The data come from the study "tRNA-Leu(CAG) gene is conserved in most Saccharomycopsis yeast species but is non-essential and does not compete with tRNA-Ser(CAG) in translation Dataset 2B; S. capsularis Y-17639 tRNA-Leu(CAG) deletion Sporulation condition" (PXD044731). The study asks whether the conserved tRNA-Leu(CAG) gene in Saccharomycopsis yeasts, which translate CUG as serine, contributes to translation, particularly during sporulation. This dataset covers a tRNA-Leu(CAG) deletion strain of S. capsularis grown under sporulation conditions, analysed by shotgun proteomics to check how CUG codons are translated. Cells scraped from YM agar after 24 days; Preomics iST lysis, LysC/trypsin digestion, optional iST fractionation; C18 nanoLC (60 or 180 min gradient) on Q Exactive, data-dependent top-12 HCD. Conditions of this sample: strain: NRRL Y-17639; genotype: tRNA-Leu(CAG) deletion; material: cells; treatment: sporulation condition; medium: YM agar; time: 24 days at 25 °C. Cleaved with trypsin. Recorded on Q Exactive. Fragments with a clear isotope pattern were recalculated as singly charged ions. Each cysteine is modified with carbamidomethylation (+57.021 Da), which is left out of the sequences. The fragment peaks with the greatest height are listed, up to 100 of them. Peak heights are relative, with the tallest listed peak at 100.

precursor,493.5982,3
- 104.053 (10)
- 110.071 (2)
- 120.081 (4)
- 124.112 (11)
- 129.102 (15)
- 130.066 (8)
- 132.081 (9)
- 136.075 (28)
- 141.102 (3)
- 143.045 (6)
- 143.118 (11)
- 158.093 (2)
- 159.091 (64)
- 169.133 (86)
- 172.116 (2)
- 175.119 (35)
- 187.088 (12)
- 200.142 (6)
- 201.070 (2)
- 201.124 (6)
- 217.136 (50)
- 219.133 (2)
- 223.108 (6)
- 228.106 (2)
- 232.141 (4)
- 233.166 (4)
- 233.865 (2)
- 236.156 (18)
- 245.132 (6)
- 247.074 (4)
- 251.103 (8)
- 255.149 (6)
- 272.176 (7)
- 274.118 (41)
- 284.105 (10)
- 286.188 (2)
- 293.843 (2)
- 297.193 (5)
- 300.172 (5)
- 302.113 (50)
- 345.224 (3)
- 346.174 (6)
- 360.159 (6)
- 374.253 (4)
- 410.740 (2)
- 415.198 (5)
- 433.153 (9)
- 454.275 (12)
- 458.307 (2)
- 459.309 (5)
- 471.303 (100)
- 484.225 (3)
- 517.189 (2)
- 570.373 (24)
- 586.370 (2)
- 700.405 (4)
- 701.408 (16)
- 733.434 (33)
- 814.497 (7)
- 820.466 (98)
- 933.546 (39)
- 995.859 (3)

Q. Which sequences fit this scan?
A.
  IMDWLSYVPAKR, probability 99%

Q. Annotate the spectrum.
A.
- 104.053: immonium M
- 136.075: immonium Y
- 158.093: y1-NH3
- 159.091: immonium W
- 175.119: y1
- 201.124: LS internal
- 217.136: a2
- 223.108: SY-CO internal
- 236.156: y4++
- 245.132: b2
- 247.074: MD internal
- 251.103: SY internal
- 272.176: WL-CO internal
- 274.118: DW-CO internal
- 286.188: y2-NH3
- 297.193: PAK internal
- 300.172: WL internal
- 302.113: DW internal
- 360.159: b3
- 374.253: y3
- 410.740: y7++
- 415.198: DWL internal
- 433.153: MDW internal
- 454.275: y4-NH3
- 471.303: y4
- 570.373: y5
- 733.434: y6
- 820.466: y7
- 933.546: y8